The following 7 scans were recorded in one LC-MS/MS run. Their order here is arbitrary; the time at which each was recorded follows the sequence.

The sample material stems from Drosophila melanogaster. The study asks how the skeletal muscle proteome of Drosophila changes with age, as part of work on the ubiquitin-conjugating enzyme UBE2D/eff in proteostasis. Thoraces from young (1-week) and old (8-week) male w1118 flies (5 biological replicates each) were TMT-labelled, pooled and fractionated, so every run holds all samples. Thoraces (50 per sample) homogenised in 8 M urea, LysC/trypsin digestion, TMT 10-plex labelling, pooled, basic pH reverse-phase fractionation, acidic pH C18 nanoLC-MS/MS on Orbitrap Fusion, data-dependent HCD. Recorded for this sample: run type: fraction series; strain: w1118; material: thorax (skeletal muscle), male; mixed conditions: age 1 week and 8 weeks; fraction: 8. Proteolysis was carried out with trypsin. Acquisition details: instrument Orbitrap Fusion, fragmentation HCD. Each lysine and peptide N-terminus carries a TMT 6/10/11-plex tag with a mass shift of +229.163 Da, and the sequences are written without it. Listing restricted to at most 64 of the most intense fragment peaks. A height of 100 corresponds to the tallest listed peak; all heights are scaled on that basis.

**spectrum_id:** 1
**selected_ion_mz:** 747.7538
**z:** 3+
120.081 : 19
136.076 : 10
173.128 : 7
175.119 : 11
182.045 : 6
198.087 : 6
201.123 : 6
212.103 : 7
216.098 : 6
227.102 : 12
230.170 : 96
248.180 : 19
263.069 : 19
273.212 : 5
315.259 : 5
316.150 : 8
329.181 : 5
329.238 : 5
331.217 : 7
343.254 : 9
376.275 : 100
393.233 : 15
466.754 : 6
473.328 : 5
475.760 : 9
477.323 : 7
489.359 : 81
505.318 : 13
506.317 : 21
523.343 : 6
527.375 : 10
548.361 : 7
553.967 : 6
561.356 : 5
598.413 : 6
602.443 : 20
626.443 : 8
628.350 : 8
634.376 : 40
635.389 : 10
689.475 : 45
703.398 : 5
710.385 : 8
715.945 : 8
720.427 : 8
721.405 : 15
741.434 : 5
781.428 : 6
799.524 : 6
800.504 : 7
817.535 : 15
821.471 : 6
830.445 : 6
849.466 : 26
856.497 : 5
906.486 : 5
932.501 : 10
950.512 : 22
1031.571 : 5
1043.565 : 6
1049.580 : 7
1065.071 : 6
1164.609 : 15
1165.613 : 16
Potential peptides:
1. YLQSQTVDM(+15.99)LQSIIK (confident, 99%)
Interpreted peaks: {"376.28": "y1", "489.36": "y2", "602.44": "y3", "689.48": "y4", "817.54": "y5", "393.23": "b1", "506.32": "b2", "634.38": "b3", "721.41": "b4", "849.47": "b5", "950.51": "b6", "1049.58": "b7", "1164.61": "b8", "799.52": "y5-H2O", "800.50": "y5-NH3", "703.40": "b4-H2O", "932.50": "b6-H2O", "1031.57": "b7-H2O", "821.47": "a5", "173.13": "internal-TV-CO", "198.09": "internal-QS-H2O", "201.12": "internal-TV", "216.10": "internal-QS", "263.07": "internal-DM(+15.99)", "316.15": "internal-TVD", "329.18": "internal-LQS", "136.08": "imm Y", "230.17": "cleaved tag", "1165.61": "b8 13C"}
RT: 106.8 min

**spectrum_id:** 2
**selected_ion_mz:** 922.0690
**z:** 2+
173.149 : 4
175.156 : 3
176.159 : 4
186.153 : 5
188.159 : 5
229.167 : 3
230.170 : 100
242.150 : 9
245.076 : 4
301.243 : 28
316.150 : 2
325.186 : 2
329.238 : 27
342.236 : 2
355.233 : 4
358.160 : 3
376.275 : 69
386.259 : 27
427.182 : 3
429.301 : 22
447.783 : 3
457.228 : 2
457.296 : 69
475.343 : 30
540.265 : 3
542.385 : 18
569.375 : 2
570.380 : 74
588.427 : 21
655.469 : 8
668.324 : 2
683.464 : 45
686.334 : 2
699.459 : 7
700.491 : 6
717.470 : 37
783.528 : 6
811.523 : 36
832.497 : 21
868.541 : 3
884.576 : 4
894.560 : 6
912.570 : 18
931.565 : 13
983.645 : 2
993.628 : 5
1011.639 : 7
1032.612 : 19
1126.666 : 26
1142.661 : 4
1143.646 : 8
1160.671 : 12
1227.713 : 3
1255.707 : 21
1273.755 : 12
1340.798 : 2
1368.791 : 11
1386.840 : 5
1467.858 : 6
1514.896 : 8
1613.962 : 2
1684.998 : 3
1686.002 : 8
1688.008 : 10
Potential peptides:
1. VGALLQTVDELVK (confident, 99%)
Interpreted peaks: {"376.28": "y1", "475.34": "y2", "588.43": "y3", "717.47": "y4", "832.50": "y5", "931.57": "y6", "1032.61": "y7", "1160.67": "y8", "1273.76": "y9", "1386.84": "y10", "1514.90": "y12", "329.24": "b1", "386.26": "b2", "457.30": "b3", "570.38": "b4", "683.46": "b5", "811.52": "b6", "912.57": "b7", "1011.64": "b8", "1126.67": "b9", "1255.71": "b10", "1368.79": "b11", "1467.86": "b12", "699.46": "y4-H2O", "1142.66": "y8-H2O", "1143.65": "y8-NH3", "894.56": "b7-H2O", "993.63": "b8-H2O", "301.24": "a1", "429.30": "a3", "542.39": "a4", "655.47": "a5", "783.53": "a6", "884.58": "a7", "983.65": "a8", "1227.71": "a10", "1340.80": "a11", "242.15": "internal-LQ", "245.08": "internal-DE", "316.15": "internal-TVD", "355.23": "internal-LLQ", "358.16": "internal-DEL", "457.23": "internal-VDEL", "230.17": "cleaved tag"}
RT: 142.9 min

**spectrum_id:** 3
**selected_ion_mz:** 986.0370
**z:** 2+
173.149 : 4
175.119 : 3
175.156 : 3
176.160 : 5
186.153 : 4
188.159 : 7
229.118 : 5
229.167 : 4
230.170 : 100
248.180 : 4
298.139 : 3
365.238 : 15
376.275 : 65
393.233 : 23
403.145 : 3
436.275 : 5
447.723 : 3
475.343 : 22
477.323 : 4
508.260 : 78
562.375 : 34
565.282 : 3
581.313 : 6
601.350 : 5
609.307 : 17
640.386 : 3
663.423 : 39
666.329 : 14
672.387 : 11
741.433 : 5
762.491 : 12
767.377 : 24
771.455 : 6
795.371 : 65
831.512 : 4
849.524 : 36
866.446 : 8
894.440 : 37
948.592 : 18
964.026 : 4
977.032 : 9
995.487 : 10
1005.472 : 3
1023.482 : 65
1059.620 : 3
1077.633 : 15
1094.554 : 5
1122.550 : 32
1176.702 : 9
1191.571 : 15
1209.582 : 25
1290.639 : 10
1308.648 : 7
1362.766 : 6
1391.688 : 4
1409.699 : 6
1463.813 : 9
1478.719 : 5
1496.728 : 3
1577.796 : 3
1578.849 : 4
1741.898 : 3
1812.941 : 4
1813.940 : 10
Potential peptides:
1. YDTGEVEVSVTSVK (confident, 99%)
Interpreted peaks: {"376.28": "y1", "475.34": "y2", "562.38": "y3", "663.42": "y4", "762.49": "y5", "849.52": "y6", "948.59": "y7", "1077.63": "y8", "1176.70": "y9", "1362.77": "y11", "1463.81": "y12", "1578.85": "y13", "393.23": "b1", "508.26": "b2", "609.31": "b3", "666.33": "b4", "795.37": "b5", "894.44": "b6", "1023.48": "b7", "1122.55": "b8", "1209.58": "b9", "1308.65": "b10", "1409.70": "b11", "1496.73": "b12", "831.51": "y6-H2O", "1059.62": "y8-H2O", "1005.47": "b7-H2O", "1191.57": "b9-H2O", "1290.64": "b10-H2O", "1391.69": "b11-H2O", "1478.72": "b12-H2O", "1577.80": "b13-H2O", "365.24": "a1", "581.31": "a3", "767.38": "a5", "866.45": "a6", "995.49": "a7", "1094.55": "a8", "977.03": "prec-H2O^2", "229.12": "internal-EV", "403.15": "internal-DTGE", "230.17": "cleaved tag"}
RT: 68.2 min

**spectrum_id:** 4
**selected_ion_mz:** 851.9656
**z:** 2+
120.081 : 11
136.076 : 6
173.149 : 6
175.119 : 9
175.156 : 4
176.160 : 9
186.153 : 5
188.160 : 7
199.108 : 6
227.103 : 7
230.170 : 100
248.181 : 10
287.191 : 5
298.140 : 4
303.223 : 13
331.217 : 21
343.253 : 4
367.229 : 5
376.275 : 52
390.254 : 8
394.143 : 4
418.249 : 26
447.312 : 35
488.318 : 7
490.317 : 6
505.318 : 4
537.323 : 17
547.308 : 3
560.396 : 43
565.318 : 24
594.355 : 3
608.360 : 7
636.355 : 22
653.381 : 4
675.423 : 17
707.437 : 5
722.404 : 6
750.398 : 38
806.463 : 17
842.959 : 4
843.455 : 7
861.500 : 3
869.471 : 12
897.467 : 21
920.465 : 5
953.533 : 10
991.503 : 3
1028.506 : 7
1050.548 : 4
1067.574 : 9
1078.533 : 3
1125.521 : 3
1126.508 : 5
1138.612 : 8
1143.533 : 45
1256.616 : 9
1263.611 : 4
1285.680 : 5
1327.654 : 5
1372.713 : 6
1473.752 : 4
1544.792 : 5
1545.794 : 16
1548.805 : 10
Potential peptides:
1. TSFANFMDIAK (confident, 99%)
Interpreted peaks: {"376.28": "y1", "447.31": "y2", "560.40": "y3", "675.42": "y4", "806.46": "y5", "953.53": "y6", "1067.57": "y7", "1138.61": "y8", "1285.68": "y9", "1372.71": "y10", "331.22": "b1", "418.25": "b2", "565.32": "b3", "636.36": "b4", "750.40": "b5", "897.47": "b6", "1028.51": "b7", "1143.53": "b8", "1256.62": "b9", "1327.65": "b10", "1050.55": "y7-NH3", "547.31": "b3-H2O", "1125.52": "b8-H2O", "1126.51": "b8-NH3", "303.22": "a1", "390.25": "a2", "537.32": "a3", "608.36": "a4", "722.40": "a5", "869.47": "a6", "842.96": "prec-H2O^2", "843.46": "prec-NH3^2", "394.14": "internal-FMD", "120.08": "imm F", "230.17": "cleaved tag"}
RT: 108.6 min

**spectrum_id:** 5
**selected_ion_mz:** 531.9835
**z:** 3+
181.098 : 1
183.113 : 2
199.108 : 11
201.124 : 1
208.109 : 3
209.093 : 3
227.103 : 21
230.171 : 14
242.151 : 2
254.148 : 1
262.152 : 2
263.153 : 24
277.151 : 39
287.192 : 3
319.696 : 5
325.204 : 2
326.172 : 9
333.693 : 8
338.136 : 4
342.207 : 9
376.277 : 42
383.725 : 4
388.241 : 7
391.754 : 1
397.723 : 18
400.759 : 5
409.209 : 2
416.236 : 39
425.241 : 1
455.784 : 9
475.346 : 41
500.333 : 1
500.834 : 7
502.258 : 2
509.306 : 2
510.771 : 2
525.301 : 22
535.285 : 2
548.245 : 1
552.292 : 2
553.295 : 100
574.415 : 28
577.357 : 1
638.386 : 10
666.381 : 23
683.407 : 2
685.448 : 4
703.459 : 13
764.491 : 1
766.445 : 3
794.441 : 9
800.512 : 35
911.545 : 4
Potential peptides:
1. GEHIQPEVVK (confident, 99%)
Interpreted peaks: {"376.28": "y1", "475.35": "y2", "574.42": "y3", "703.46": "y4", "800.51": "y5", "400.76": "y5^2", "287.19": "b1", "416.24": "b2", "553.30": "b3", "277.15": "b3^2", "666.38": "b4", "333.69": "b4^2", "794.44": "b5", "397.72": "b5^2", "510.77": "b7^2", "685.45": "y4-H2O", "391.75": "y5-H2O^2", "911.55": "y6-NH3", "455.78": "y6-H2O^2", "535.29": "b3-H2O", "502.26": "b7-NH3^2", "388.24": "a2", "525.30": "a3", "638.39": "a4", "766.45": "a5", "199.11": "internal-PE-CO", "209.09": "internal-PE-H2O", "227.10": "internal-PE", "242.15": "internal-IQ", "326.17": "internal-PEV", "425.24": "internal-PEVV", "230.17": "cleaved tag"}
RT: 37.2 min

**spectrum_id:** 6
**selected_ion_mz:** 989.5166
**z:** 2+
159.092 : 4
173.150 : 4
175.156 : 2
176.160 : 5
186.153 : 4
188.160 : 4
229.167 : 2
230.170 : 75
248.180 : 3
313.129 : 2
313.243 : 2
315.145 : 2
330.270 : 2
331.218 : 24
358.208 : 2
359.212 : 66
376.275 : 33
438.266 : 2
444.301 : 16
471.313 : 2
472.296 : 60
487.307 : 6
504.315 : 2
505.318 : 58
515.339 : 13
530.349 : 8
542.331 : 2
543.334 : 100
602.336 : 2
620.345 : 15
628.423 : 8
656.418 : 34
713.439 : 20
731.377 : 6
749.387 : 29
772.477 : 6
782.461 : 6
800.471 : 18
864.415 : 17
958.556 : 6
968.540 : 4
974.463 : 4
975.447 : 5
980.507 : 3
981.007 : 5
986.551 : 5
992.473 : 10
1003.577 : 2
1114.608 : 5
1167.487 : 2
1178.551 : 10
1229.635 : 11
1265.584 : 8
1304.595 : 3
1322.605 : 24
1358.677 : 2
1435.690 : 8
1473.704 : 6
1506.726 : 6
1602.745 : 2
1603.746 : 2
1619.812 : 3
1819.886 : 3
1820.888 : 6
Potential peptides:
1. ELAIGSWQDEDEK (confident, 99%)
Interpreted peaks: {"376.28": "y1", "505.32": "y2", "620.35": "y3", "749.39": "y4", "864.42": "y5", "992.47": "y6", "1178.55": "y7", "1265.58": "y8", "1322.61": "y9", "1435.69": "y10", "1506.73": "y11", "1619.81": "y12", "359.21": "b1", "472.30": "b2", "543.33": "b3", "656.42": "b4", "713.44": "b5", "800.47": "b6", "986.55": "b7", "1114.61": "b8", "1229.64": "b9", "1358.68": "b10", "1473.70": "b11", "1602.75": "b12", "487.31": "y2-H2O", "602.34": "y3-H2O", "731.38": "y4-H2O", "974.46": "y6-H2O", "975.45": "y6-NH3", "1304.60": "y9-H2O", "782.46": "b6-H2O", "968.54": "b7-H2O", "331.22": "a1", "444.30": "a2", "515.34": "a3", "628.42": "a4", "772.48": "a6", "958.56": "a7", "980.51": "prec-H2O^2", "981.01": "prec-NH3^2", "315.15": "internal-WQ", "159.09": "imm W", "230.17": "cleaved tag", "1603.75": "b12 13C"}
RT: 75.3 min

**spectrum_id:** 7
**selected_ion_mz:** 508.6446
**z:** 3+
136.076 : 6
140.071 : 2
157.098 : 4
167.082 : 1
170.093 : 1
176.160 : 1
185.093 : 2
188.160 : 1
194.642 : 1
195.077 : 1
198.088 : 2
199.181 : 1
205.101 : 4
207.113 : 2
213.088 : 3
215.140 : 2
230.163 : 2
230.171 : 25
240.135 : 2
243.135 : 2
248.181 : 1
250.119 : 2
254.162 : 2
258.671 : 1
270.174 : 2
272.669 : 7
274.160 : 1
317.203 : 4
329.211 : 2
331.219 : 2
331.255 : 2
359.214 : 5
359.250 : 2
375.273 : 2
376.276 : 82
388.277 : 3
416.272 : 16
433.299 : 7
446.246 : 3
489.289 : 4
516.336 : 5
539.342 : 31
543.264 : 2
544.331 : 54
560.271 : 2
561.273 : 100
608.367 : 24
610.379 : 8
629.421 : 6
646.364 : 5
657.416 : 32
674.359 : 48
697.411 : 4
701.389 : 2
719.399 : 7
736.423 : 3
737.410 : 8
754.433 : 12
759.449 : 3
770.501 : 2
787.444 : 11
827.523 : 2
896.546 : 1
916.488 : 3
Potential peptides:
1. SVQLLGSAYK (confident, 99%)
Interpreted peaks: {"376.28": "y1", "539.34": "y2", "270.17": "y2^2", "610.38": "y3", "697.41": "y4", "754.43": "y5", "317.20": "b1", "416.27": "b2", "544.33": "b3", "657.42": "b4", "770.50": "b5", "827.52": "b6", "359.25": "y1-NH3", "736.42": "y5-H2O", "737.41": "y5-NH3", "896.55": "b7-H2O", "388.28": "a2", "516.34": "a3", "629.42": "a4", "136.08": "imm Y", "230.17": "cleaved tag"}
Another precursor seems to contribute: ESDLLETMK/3 at m/z 508.62, with b2 446.25, b3 561.27, y3 608.37, b4 674.36, b5 787.44, b6 916.49
RT: 71.2 min